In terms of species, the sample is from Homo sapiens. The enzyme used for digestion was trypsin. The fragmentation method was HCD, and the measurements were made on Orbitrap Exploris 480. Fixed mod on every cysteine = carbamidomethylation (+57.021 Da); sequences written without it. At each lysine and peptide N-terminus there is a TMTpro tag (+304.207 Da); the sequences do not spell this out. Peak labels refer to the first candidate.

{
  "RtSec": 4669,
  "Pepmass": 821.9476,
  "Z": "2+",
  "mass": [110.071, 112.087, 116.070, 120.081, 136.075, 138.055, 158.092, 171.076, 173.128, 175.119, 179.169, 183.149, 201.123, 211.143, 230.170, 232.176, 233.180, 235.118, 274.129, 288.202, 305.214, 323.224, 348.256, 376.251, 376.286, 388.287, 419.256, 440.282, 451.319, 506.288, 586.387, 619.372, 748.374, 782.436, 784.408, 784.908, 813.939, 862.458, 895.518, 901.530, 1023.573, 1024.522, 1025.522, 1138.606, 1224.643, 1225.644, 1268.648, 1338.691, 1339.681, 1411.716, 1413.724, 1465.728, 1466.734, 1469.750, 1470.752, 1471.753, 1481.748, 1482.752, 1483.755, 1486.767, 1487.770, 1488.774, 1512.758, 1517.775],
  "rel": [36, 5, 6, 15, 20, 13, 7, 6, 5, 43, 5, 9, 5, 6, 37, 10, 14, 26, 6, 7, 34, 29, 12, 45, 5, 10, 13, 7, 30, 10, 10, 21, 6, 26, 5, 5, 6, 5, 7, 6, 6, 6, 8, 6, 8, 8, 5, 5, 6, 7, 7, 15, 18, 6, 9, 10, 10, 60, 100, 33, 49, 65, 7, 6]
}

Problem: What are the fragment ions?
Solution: 175.119 [y1+ +R]; 288.202 [y2+ +L]; 748.374 [y6+]; 1024.522 [y8+ +YL]; 1224.643 [y10+ +SL]; 419.256 [b1+ +N]; 506.288 [b2+ +S]; 619.372 [b3+ +L]; 782.436 [b4+ +Y]; 895.518 [b5+ +L]; 1023.573 [b6+ +Q]; 1268.648 [b8+ +MN]; 158.092 [y1-NH3+]; 112.087 [imm R-NH3]; 136.075 [imm Y]; 305.214 [tag ion]; 1025.522 [y8+ M+1]; 1225.644 [y10+ M+1]

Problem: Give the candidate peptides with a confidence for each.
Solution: NSLYLQMNSLR (confidence 0.85); NTVYLQMNSLR (confidence 0.15)

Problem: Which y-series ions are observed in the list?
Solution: y1, y2, y6, y8 and y10.

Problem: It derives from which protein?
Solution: Immunoglobulin heavy variable 3-43D (IGHV3-43D, P0DP04), residues 96 to 106; the same sequence is also encoded elsewhere (other genes: 8).